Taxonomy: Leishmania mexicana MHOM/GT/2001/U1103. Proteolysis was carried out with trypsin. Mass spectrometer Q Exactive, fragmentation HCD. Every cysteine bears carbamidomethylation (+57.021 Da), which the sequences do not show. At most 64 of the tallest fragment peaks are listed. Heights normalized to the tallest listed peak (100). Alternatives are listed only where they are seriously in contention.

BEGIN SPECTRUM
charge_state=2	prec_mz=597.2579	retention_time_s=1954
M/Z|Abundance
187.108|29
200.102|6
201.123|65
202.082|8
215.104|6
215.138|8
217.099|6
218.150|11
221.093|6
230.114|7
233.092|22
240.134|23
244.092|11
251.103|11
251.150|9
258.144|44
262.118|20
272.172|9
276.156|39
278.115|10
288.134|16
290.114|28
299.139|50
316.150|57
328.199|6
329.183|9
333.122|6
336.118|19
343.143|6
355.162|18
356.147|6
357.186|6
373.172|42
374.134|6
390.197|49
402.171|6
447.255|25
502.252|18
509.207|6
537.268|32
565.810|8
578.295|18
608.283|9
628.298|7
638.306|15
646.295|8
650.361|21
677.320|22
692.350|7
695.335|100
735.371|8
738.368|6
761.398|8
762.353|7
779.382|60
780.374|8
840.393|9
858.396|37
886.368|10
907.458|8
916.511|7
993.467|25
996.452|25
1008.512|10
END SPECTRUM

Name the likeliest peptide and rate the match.
* GDYYGTFNEK, very high

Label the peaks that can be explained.
y2 +EK (276.156); y3 +N (390.197); y4 +F (537.268); y6 +GT (695.335); y7 +Y (858.396); b3 +GDY (336.118); y2-H2O (258.144); y3-NH3 (373.172); y6-H2O (677.320); y7-H2O (840.393)

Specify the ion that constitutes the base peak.
The ion observed at m/z 695.335 is y6. It represents the last 6 residues (GTFNEK), charge 1+.

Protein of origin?
Cilia-and flagella-associated protein 96 (LMXM_09_0210, E9AMM0), residues 100 to 109.

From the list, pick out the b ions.
b3.

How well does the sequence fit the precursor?
The error is -2.0 ppm, given a calculated m/z of 597.2591.